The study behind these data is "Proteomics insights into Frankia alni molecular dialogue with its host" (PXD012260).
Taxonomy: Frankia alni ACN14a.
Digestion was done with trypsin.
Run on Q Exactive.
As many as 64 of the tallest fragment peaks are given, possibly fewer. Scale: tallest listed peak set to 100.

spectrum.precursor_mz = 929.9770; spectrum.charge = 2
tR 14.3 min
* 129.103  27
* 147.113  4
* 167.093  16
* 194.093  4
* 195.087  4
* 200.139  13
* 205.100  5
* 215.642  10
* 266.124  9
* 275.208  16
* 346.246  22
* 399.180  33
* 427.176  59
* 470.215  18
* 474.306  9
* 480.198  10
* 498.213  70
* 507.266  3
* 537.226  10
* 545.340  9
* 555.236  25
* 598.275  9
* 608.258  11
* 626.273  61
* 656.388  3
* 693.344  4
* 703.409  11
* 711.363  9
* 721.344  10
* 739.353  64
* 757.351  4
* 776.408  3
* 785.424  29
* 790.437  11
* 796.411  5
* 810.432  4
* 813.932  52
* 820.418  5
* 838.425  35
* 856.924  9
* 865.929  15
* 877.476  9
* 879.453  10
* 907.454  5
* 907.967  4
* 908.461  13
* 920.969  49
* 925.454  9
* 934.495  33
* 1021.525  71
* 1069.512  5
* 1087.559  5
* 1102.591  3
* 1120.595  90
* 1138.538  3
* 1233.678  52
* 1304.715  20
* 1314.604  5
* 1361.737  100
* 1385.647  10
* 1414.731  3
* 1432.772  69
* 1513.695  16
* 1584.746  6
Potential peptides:
1. TMGHAGAIVSGSSGTAQAKK | confident, 99%
Modifications: none
Chemical formula: C76H131N25O27S
Theoretical neutral mass: 1857.9367 Da
Share of listed intensity explained: 95%
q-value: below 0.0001
Order not fixed by the main ion series: G14-T15
Peak annotations:
147.11: y1
275.21: y2
346.25: y3
474.31: y4
545.34: y5
703.41: y7
790.44: y8
877.48: y9
934.50: y10
1021.53: y11
1120.60: y12
1233.68: y13
1304.72: y14
1361.74: y15
1432.77: y16
785.42: y17++
813.93: y18++
879.45: y19++
427.18: b4
498.21: b5
555.24: b6
626.27: b7
739.35: b8
838.43: b9
925.45: b10
1069.51: b12
1314.60: b15
1385.65: b16
1513.70: b17
757.35: b17++
1584.75: b18
856.92: b19++
129.10: y1-H2O
1102.59: y12-H2O
776.41: y17-H2O++
480.20: b5-H2O
537.23: b6-H2O
608.26: b7-H2O
721.34: b8-H2O
820.42: b9-H2O
907.45: b10-H2O
1138.54: b13-H2O
598.28: b14-H2O++
205.10: a2
399.18: a4
470.22: a5
711.36: a8
810.43: a9
920.97: precursor-H2O++
167.09: GH-CO internal
195.09: GH internal
200.14: AK internal
266.12: GHA internal